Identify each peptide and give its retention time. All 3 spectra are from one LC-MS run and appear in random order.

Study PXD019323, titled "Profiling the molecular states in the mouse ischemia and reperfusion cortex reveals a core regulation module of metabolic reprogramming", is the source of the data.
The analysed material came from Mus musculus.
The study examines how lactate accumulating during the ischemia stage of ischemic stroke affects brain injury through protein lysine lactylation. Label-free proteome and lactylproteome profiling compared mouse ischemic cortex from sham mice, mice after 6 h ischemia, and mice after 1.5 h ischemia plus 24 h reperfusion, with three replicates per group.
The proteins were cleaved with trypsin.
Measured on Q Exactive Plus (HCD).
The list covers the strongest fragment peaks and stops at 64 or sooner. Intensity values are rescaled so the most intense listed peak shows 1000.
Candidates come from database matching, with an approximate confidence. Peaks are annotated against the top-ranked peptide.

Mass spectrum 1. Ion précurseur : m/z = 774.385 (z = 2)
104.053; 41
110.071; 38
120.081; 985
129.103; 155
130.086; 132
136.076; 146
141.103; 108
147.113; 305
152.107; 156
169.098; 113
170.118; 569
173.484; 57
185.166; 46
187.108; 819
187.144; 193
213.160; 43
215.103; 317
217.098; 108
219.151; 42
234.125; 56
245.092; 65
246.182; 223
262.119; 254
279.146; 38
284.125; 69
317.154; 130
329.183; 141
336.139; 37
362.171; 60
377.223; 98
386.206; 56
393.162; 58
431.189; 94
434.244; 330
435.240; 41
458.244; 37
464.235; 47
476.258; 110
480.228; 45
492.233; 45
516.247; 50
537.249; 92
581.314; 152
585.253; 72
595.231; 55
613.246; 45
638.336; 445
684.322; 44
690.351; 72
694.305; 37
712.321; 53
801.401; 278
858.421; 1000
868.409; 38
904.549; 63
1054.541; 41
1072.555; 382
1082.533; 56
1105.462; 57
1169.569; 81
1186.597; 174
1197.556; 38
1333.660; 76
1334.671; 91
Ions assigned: 858.42 -> y8; 120.08 -> F immonium; 187.11 -> a2; 638.34 -> y6; 1072.56 -> y9; 434.24 -> y4; 215.10 -> b2; 147.11 -> y1; 801.40 -> y7; 262.12 -> internal FN; 246.18 -> y2; 1186.60 -> y10; 129.10 -> y1-H2O; 581.31 -> y5; 136.08 -> Y immonium; 329.18 -> internal NK[hydroxyisobutyryl]; 130.09 -> y1-NH3; 377.22 -> y3; 1334.67 -> y11 M+1; 1169.57 -> y10-NH3; 1333.66 -> y11; 690.35 -> b5; 362.17 -> b3; 393.16 -> internal GFGM; 234.13 -> internal FN-CO; 386.21 -> internal NK[hydroxyisobutyryl]G; 104.05 -> M immonium; 336.14 -> internal FGM
Suggested sequence: DVFNK[hydroxyisobutyryl]GYGFGMVK 0.90
RT (min): 40.1

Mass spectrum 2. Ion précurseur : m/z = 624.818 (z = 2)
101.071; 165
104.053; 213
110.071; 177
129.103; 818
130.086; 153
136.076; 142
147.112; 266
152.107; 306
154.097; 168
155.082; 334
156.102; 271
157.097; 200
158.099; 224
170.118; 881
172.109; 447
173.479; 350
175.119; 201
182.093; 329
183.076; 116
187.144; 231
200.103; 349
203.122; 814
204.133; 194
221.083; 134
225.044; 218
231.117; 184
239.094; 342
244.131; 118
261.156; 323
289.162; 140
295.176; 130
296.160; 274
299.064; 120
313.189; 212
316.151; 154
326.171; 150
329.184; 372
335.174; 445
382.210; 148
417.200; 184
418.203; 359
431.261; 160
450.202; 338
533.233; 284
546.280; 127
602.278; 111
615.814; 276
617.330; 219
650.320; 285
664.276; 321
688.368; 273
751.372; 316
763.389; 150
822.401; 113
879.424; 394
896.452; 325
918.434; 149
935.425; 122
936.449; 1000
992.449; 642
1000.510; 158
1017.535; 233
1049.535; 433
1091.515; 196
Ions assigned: 936.45 -> y9; 129.10 -> y1-H2O; 172.11 -> a2; 335.17 -> y3; 1049.54 -> y10; 879.42 -> y8; 200.10 -> b2; 450.20 -> y4; 182.09 -> b2-H2O; 896.45 -> b9-H2O; 751.37 -> y6; 650.32 -> y5; 615.81 -> precursor-H2O++; 296.16 -> b3-NH3; 147.11 -> y1; 104.05 -> M immonium; 313.19 -> b3; 204.13 -> y2; 417.20 -> internal TK[Lactyl]D; 101.07 -> a1; 130.09 -> y1-NH3; 918.43 -> y9-H2O; 295.18 -> b3-H2O; 183.08 -> b2-NH3; 822.40 -> y7
Suggested sequence: QALGGATK[Lactyl]DMGK 0.90
RT (min): 12.6

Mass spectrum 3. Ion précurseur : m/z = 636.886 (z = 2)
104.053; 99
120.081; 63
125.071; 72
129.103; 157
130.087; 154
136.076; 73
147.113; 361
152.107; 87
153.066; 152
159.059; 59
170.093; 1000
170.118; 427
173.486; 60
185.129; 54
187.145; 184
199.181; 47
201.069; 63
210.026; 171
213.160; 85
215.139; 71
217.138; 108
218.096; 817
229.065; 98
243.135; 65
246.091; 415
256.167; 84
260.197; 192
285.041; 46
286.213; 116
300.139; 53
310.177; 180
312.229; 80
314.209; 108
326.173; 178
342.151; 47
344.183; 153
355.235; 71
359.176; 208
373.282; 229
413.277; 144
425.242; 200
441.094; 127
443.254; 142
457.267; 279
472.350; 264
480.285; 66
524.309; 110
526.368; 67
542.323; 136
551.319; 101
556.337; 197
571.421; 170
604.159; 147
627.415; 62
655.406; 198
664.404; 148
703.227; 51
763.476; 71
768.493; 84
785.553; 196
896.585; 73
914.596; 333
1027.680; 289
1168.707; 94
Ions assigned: 218.10 -> a2; 246.09 -> b2; 147.11 -> y1; 914.60 -> y7; 1027.68 -> y8; 457.27 -> internal LEK[hydroxyisobutyryl]; 472.35 -> y4; 373.28 -> y3; 359.18 -> b3; 425.24 -> internal EK[hydroxyisobutyryl]V-H2O; 556.34 -> internal LEK[hydroxyisobutyryl]V; 785.55 -> y6; 260.20 -> y2; 571.42 -> y5; 129.10 -> y1-H2O; 130.09 -> y1-NH3; 413.28 -> internal K[hydroxyisobutyryl]VV; 443.25 -> internal EK[hydroxyisobutyryl]V; 542.32 -> internal EK[hydroxyisobutyryl]VV; 286.21 -> y5++; 104.05 -> M immonium; 229.07 -> b2-NH3; 312.23 -> internal VVL; 896.59 -> y7-H2O; 342.15 -> b3-NH3
Suggested sequence: NMLEK[hydroxyisobutyryl]VVLIK 0.90
RT (min): 40.2